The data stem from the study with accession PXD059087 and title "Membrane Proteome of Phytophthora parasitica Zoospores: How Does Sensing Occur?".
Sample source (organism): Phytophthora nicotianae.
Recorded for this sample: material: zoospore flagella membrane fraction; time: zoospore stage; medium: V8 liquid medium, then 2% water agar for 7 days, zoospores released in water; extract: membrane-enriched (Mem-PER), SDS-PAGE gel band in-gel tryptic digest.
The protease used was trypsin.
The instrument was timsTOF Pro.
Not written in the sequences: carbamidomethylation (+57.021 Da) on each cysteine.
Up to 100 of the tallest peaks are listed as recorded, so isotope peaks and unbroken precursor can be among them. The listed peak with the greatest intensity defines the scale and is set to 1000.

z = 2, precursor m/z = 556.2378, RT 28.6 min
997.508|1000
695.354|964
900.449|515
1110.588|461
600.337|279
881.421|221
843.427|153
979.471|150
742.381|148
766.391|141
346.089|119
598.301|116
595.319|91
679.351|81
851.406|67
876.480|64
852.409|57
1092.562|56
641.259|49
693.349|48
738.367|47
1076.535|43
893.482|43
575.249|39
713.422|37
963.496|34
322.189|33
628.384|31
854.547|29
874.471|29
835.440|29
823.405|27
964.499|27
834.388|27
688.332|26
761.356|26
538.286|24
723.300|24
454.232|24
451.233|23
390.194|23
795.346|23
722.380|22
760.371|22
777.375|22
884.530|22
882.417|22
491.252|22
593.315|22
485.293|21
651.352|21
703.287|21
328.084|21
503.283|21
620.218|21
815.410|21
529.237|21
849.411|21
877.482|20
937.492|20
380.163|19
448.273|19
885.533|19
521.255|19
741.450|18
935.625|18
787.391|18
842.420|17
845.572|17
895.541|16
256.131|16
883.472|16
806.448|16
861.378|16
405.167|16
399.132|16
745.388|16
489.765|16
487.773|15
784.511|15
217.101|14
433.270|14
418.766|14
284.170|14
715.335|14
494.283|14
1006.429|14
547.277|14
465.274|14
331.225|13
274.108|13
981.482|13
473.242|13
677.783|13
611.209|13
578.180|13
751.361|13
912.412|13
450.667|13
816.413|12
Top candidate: DDDAPFEFR
Probability: 99%
Formula: C49H66N12O18
Monoisotopic mass: 1110.4618 Da
Precursor error: -0.7 ppm
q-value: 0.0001
Order taken from the database: F8-R9
Fragment assignments: 322.189 -> y2, 346.089 -> b3, 451.233 -> y3, 598.301 -> y4, 695.354 -> y5, 766.391 -> y6, 881.421 -> y7, 882.417 -> y7+i